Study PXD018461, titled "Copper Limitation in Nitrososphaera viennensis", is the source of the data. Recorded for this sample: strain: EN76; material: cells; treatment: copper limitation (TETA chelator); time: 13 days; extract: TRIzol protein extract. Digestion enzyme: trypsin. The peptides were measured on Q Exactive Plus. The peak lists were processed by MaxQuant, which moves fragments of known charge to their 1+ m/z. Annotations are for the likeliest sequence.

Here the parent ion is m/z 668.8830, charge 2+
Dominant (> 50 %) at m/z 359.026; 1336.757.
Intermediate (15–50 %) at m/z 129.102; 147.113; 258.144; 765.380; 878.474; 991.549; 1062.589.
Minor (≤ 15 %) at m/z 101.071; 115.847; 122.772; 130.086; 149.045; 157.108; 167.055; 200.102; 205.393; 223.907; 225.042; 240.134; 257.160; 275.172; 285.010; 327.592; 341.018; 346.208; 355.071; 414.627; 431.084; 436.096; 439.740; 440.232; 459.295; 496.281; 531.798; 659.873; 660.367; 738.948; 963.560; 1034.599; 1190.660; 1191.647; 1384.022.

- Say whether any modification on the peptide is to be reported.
  No, there is none to report.

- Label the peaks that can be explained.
  y1+ (147.113), y2+ (275.172), y3+ (346.208), y4+ (459.295), b4+ (440.232), b7+ (765.380), b8+ (878.474), b8++ (439.740), b9+ (991.549), b9++ (496.281), b10+ (1062.589), b10++ (531.798), b11+ (1190.660), y1-H2O+ (129.102), y1-NH3+ (130.086), y2-H2O+ (257.160), y2-NH3+ (258.144), a9+ (963.560), a10+ (1034.599), prec-H2O++ (659.873), prec-NH3++ (660.367), prec+ (1336.757), internal AQ (200.102), immonium Q (101.071)

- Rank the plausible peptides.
  RPGEVPELLAQK (99%)

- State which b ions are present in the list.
  b4, b7, b8, b9, b10 and b11.

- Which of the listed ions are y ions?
  y1, y2, y3 and y4.

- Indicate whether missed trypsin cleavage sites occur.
  No.

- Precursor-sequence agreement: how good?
  +0.3 ppm, based on a calculated m/z of 668.8828.